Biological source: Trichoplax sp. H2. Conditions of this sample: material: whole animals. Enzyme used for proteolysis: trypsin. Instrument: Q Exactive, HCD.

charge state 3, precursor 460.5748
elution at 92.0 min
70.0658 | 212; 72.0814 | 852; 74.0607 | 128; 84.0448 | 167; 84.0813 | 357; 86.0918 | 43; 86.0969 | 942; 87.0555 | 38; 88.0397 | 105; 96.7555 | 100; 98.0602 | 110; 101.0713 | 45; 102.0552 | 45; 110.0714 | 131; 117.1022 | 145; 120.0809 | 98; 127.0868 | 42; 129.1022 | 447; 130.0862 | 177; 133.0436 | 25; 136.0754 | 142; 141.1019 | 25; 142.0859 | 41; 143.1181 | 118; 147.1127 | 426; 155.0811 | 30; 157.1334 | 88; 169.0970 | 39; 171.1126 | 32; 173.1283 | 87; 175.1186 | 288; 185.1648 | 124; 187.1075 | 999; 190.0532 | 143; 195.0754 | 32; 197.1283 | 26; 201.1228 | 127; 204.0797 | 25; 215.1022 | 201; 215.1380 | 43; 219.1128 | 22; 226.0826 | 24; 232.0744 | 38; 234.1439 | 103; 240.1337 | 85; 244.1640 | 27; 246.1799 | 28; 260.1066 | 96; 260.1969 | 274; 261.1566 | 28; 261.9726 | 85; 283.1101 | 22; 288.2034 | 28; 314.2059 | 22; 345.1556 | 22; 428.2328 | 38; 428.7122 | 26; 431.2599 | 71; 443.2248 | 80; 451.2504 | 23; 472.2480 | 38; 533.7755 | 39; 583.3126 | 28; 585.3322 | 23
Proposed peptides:
1. DVVC[Carbamidomethyl]AIHLHTSK [95%]
Modifications: carbamidomethylation on C4
Elemental formula: C59H98N18O18S
Theoretical neutral mass: 1378.7027 Da
Matched intensity: 61%
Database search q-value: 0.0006
Protein: Class II aldolase/adducin N-terminal domain-containing protein (TRIADDRAFT_3859, B3RT80)
Residues: 109-120
Neutral mass: 1378.703 Da
Residues the ladder does not order: D1-V2, C4-H7, H9-T10
Assignments: 187.1075 = a2, 86.0969 = Imm-L/I, 72.0814 = Imm-V, 129.1022 = y1-H2O, 147.1127 = y1, 84.0813 = Imm-K-NH3, 215.1022 = b2, 130.0862 = y1-NH3, 110.0714 = Imm-H, 74.0607 = y1++, 88.0397 = a1, 234.1439 = y2, 260.1066 = internal-VC[Carbamidomethyl], 533.7755 = y9++, 472.2480 = y4, 232.0744 = internal-C[Carbamidomethyl]A, 583.3126 = y10++, 204.0797 = internal-C[Carbamidomethyl]A-CO, 133.0436 = Imm-C(cam), 585.3322 = y5, 345.1556 = internal-C[Carbamidomethyl]AI